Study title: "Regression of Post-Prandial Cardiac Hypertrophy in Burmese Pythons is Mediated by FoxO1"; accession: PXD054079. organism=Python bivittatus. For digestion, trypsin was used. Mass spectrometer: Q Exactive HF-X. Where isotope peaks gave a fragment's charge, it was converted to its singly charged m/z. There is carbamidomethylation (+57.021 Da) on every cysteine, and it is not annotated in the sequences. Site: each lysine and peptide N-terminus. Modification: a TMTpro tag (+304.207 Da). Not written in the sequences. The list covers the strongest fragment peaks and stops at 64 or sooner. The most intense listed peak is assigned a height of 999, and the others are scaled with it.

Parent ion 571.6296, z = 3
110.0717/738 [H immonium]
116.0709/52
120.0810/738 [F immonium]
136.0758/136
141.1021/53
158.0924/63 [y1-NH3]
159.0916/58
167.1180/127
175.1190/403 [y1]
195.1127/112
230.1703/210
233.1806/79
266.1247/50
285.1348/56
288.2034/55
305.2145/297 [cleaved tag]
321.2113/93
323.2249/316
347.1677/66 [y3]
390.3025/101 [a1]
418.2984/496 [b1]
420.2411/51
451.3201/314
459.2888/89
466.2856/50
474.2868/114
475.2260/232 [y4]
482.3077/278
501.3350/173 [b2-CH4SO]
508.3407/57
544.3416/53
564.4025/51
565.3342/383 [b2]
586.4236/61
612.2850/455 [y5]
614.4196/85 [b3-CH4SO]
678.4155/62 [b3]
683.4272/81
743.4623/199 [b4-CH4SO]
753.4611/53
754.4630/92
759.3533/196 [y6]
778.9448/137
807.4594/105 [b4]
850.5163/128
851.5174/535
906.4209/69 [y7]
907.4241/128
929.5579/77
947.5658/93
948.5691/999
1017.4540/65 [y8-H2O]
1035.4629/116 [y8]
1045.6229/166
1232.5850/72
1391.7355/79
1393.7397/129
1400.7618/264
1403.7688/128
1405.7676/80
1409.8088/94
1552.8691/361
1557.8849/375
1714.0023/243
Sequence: IM(ox)IEFFHQGDR [near certain, 99%]
Modifications: oxidation on M2
Elemental formula: C71[13C]7H118N18[15N]2O21S
Matched intensity: 42%
Backbone bonds with an ion: 9 of 10
Protein: Phosphodiesterase (LOC103057351, A0A9F5J1Y6)
Location: 539-549
Taxon: Python bivittatus
Measured neutral mass: 1711.867 Da
Order not fixed by the main ion series: G9-D10